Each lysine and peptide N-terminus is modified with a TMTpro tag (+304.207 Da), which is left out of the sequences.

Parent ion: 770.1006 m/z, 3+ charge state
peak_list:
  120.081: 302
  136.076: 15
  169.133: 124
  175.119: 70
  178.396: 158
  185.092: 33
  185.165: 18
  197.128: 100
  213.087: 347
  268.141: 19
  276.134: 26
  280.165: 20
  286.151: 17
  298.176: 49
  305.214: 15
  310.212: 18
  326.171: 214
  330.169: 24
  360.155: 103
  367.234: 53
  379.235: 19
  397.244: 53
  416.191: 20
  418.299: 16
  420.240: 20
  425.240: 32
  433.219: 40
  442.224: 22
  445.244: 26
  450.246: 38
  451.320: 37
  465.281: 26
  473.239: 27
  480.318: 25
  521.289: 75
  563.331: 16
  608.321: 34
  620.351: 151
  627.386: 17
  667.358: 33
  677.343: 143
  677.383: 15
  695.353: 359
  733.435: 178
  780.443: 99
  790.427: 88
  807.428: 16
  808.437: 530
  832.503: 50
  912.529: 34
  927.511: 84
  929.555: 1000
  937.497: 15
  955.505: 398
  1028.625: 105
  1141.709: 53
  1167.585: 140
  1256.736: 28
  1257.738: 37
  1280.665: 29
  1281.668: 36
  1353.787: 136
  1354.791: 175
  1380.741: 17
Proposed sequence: TDSSIFPDLVPVLGIFQR
Estimated confidence: 99%
Next best: none
Mods: only the fixed ones | Explained intensity: 91% | From protein: Importin alpha re-exporter (CSE1, P33307) | Taxon: Saccharomyces cerevisiae | Order taken from the database: T1-D2, F16-Q17
Fragment ions:
120.08  imm. F
169.13  int VP-CO
175.12  y1+
185.09  int PD-CO
197.13  int VP
213.09  int PD
276.13  int FQ
286.15  y2-NH3+
305.21  cleaved tag
310.21  int LVP
326.17  int PDL
360.16  int FPD
367.23  int PVLG
425.24  int PDLV
433.22  y3-NH3+
445.24  int SIFP
450.25  y3+
465.28  y8++
473.24  int IFPD
480.32  int PVLGI
521.29  b2+
563.33  y4+
608.32  b3+
620.35  y5+
627.39  int PVLGIF
667.36  a4+
677.34  b4-H2O+
695.35  b4+
733.44  y6+
780.44  a5+
790.43  b5-H2O+
808.44  b5+
832.50  y7+
912.53  y8-NH3+
927.51  a6+
929.56  y8+
937.50  b6-H2O+
955.51  b6+
1028.63  y9+
1141.71  y10+
1167.59  b8+
1256.74  y11+
1257.74  y11+ 13C
1280.67  b9+
1281.67  b9+ 13C
1353.79  y12+
1354.79  y12+ 13C

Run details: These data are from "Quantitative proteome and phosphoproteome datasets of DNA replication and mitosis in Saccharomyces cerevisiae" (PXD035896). Taxon: Saccharomyces cerevisiae. The sample: strain: W303; material: cells; genotype: wild type; medium: YEPD (yeast extract, peptone, glucose); method: TMT isobaric labelling. The enzyme used for digestion was trypsin. Fragmentation mode: HCD.